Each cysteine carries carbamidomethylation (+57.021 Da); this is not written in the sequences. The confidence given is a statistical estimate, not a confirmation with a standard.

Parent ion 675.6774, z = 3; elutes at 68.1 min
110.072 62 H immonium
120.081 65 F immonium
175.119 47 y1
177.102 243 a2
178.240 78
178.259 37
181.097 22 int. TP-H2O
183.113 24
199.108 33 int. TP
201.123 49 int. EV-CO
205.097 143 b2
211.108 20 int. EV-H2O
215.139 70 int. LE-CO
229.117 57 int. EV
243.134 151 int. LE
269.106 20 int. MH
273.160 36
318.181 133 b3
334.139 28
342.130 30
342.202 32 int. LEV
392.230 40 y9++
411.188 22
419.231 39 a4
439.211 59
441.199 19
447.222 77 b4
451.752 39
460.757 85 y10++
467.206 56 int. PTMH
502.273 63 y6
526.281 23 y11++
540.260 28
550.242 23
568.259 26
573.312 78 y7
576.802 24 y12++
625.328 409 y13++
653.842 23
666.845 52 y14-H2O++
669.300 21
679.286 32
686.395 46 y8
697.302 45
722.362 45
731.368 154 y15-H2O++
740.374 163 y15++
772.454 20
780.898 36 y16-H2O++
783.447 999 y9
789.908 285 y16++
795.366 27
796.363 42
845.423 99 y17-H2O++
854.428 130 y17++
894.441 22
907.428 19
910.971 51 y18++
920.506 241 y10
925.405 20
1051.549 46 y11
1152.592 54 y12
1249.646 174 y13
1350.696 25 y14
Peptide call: GFLEVETPTMHPIAGGAAAR (confident)
Molecular formula: C89H141N25O27S
Theoretical neutral mass: 2024.0149 Da
Share of listed intensity explained: 86%
Backbone bonds with an ion: 14 of 19
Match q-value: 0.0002
Measured neutral mass: 2024.010 Da
Order not shown by the fragments: G1-F2, G15-A19

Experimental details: The sample derives from Moorella thermoacetica ATCC 39073. Sample conditions: strain: ATCC 39073. The sample was digested using trypsin. Mass spectrometer Orbitrap Fusion Lumos, fragmentation HCD.